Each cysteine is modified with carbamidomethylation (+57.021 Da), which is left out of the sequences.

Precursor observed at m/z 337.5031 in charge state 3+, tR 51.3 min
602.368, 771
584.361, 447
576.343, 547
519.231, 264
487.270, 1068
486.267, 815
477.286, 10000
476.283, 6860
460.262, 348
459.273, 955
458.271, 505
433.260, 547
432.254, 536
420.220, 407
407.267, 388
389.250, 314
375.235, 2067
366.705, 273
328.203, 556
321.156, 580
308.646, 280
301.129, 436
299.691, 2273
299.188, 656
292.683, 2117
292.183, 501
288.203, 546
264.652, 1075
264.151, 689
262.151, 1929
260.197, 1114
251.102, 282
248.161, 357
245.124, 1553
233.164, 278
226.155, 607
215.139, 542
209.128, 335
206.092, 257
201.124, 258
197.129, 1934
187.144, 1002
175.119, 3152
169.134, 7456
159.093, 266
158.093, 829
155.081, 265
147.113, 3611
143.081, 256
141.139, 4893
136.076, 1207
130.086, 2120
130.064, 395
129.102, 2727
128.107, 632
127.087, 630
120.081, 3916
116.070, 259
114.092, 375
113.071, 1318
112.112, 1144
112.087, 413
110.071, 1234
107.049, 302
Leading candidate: DYHTSFIK (high)
Modifications: none
Elemental formula: C47H67N11O14
Monoisotopic mass: 1009.4869 Da
Precursor error: +0.6 ppm
Explained intensity: 28%
From protein: Hemolin (A0A8R2M820)
Position in protein: 4805-4812
Protein's organism: Bombyx mori
Order taken from the database: D1-Y2, H3-S5
Annotated peaks:
* 110.071 = H immonium
* 120.081 = F immonium
* 129.102 = y1-H2O
* 130.086 = y1-NH3
* 136.076 = Y immonium
* 147.113 = y1
* 251.102 = a2
* 260.197 = y2
* 366.705 = y6++
* 407.267 = y3
* 476.283 = y4-H2O

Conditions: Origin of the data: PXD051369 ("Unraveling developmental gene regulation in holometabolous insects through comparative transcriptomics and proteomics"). Species of origin: Bombyx mori. Recorded for this sample: material: whole animal; time: egg, freshly laid (white); stage: egg. Protease: trypsin. Note that the data were acquired on Orbitrap Exploris 480 with HCD fragmentation.